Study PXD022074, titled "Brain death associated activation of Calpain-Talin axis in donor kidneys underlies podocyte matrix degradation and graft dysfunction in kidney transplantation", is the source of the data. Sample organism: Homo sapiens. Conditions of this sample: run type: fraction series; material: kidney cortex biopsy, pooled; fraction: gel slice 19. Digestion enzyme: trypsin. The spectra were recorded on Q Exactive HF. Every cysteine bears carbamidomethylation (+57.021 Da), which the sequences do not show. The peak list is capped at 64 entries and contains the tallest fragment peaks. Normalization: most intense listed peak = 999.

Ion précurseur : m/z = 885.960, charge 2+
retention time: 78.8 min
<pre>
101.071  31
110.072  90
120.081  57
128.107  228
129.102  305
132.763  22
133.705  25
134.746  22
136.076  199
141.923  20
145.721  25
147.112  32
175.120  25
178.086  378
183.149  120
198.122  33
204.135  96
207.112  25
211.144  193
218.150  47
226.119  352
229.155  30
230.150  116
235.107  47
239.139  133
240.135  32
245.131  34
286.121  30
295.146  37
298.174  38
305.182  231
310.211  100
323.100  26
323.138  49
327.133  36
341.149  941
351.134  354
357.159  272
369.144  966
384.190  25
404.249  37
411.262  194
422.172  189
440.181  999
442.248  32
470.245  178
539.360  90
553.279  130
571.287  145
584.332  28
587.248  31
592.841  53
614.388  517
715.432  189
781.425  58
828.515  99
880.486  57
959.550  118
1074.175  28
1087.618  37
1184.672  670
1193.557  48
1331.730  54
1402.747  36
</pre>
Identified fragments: 204.135 (y2+) | 305.182 (y3+) | 404.249 (y4+) | 614.388 (y6+) | 715.432 (y7+) | 828.515 (y8+) | 959.550 (y9+) | 1087.618 (y10+) | 1184.672 (y11+) | 592.841 (y11++) | 1331.730 (y12+) | 369.144 (b2+) | 440.181 (b3+) | 587.248 (b4+) | 584.332 (y11-NH3++) | 351.134 (b2-H2O+) | 422.172 (b3-H2O+) | 178.086 (a1+) | 341.149 (a2+) | 183.149 (int. PL-CO) | 198.122 (int. PQ-CO) | 207.112 (int. YA-CO) | 211.144 (int. PL) | 226.119 (int. PQ) | 230.150 (int. TK) | 235.107 (int. YA) | 245.131 (int. MI) | 310.211 (int. PLV) | 357.159 (int. PQM) | 411.262 (int. TPLV) | 470.245 (int. PQMI) | 571.287 (int. PQMIT) | 101.071 (immonium Q) | 120.081 (immonium F) | 136.076 (immonium Y)
Candidates:
  (+42.01)-YYAFPQMITPLVTKG 85%
Modifications: acetylation on the N-terminus
Elemental formula: C85H127N17O22S
Monoisotopic mass: 1769.9062 Da
Matched intensity: 82%
Bonds covered: 11 of 14
Protein: Guanidinoacetate N-methyltransferase (GAMT, Q14353)
Residues: 222-236
Order not fixed by the main ion series: Y1-Y2, P10-L11, K14-G15